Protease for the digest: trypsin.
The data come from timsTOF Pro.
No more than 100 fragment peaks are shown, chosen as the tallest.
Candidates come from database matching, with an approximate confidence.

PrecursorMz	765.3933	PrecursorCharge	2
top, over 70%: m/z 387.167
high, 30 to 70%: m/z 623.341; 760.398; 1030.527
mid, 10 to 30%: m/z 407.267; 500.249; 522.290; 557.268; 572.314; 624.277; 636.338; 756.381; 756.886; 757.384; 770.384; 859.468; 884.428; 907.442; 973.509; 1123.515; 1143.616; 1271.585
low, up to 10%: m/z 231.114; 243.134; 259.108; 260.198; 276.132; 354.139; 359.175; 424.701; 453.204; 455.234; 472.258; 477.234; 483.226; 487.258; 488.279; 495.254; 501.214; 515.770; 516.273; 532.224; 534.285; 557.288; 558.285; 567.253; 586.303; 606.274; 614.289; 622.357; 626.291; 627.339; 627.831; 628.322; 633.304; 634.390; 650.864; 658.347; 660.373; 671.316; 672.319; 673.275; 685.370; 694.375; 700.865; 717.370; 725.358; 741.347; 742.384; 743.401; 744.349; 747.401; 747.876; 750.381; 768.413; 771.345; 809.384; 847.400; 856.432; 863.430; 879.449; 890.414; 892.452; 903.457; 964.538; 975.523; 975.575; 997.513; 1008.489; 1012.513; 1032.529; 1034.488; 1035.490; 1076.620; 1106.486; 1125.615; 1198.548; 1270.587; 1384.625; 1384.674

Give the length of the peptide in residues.
It contains 13 residues.

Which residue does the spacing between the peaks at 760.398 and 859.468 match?
A difference of 99.070 is observed; it matches valine (V), residue mass 99.068.

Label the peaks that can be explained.
ion	m/z
b3	387.167
y6	760.398
y9	1030.527
y5	623.341
precursor-NH3++ M+1	757.384
precursor-NH3++	756.886
y7	859.468
b7	770.384
y10	1143.616
y8	973.509
b4	500.249
precursor-H2O++	756.381
y10++	572.314
y4	522.290
b8	907.442
y3	407.267
y11++	636.338
b5	557.268
b10	1123.515
a4	472.258
y11-NH3++	627.831
int FQ	276.132
a3	359.175
a8	879.449
b10-NH3	1106.486
b2	259.108
b6	671.316
y9-H2O	1012.513
y9++	515.770
y2	260.198
a2	231.114
y11-H2O++	627.339
y6-H2O	742.384
b9	1008.489
y10-H2O	1125.615
int HTD	354.139
y8++	487.258
b11	1270.587
b4-NH3	483.226
int TDFI	477.234
b8-NH3	890.414
y12-H2O++	700.865

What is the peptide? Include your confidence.
(-17.03)-QFQLGNVHTDFIK (99%)

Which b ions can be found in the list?
b2, b3, b4, b5, b6, b7, b8, b9, b10 and b11.